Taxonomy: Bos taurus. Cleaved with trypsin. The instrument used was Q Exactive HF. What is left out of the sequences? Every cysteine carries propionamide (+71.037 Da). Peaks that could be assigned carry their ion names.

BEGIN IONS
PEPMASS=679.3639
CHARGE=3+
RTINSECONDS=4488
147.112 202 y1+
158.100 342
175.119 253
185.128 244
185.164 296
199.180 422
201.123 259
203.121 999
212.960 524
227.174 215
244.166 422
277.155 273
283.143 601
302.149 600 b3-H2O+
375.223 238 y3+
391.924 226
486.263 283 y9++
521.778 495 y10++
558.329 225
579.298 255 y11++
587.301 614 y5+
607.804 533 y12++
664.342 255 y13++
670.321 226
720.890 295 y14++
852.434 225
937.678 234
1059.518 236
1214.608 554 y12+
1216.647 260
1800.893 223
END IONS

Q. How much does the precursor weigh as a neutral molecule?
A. By the relation M = (m/z − 1.00728) × 3, M is 2035.070 Da.

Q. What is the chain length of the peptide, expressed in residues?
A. The peptide is 19 residues long.

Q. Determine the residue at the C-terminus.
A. Lysine, symbol K.

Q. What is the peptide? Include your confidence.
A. ATFYLLIGN(+0.98)ANAAKPDLDK (highly likely)

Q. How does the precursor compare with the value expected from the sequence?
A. Theory gives m/z 679.3615; the error is then +3.6 ppm.